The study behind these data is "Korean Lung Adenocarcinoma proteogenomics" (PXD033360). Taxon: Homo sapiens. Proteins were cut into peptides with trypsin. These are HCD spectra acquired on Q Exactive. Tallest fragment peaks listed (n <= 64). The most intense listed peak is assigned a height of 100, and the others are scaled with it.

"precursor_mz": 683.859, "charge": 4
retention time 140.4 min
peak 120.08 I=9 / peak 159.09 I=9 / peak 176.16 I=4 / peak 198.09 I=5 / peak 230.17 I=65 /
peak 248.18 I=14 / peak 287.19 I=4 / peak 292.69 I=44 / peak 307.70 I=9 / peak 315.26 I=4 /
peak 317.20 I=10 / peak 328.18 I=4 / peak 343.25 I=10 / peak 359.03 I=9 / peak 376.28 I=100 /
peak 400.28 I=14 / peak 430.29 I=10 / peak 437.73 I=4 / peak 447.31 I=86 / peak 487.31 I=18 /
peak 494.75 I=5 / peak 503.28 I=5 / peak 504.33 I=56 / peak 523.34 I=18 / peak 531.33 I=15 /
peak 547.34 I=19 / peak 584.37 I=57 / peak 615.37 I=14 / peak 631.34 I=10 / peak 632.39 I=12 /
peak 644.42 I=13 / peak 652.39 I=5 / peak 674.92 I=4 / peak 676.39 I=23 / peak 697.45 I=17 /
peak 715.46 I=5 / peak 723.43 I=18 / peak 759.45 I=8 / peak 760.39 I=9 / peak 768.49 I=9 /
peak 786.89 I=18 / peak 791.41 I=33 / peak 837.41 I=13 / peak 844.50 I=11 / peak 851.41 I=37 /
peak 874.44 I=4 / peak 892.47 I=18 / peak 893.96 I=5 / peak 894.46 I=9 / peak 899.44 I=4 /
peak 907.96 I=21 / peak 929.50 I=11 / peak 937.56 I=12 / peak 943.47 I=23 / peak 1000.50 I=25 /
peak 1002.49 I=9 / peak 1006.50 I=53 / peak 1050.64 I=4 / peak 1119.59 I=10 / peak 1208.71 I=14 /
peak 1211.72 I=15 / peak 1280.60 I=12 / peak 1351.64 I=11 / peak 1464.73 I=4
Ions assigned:
- y1+, 376.28
- y2+, 504.33
- y3+, 632.39
- b1+, 343.25
- b2+, 503.28
- b3+, 631.34
- b4+, 760.39
- b5+, 874.44
- b6+, 1002.49
- b10++, 786.89
- b11++, 851.41
- b12++, 907.96
- b13++, 943.47
- b14++, 1000.50
- y2-NH3+, 487.31
- y3-NH3+, 615.37
- b12-NH3++, 899.44
- a1+, 315.26
- imm W, 159.09
- intact tag, 230.17
Assignment: [TMT6plex]-LC[Carbamidomethyl]QENQWLRDELANTQQK[TMT6plex] (99%)
Modified residues: a TMT 6/10/11-plex tag on the N-terminus, carbamidomethylation on C2 and a TMT 6/10/11-plex tag on K18 | Intensity explained: 40% | Cleavages seen: 14 of 17 | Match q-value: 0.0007 | Stretches of unproven order: W7-D10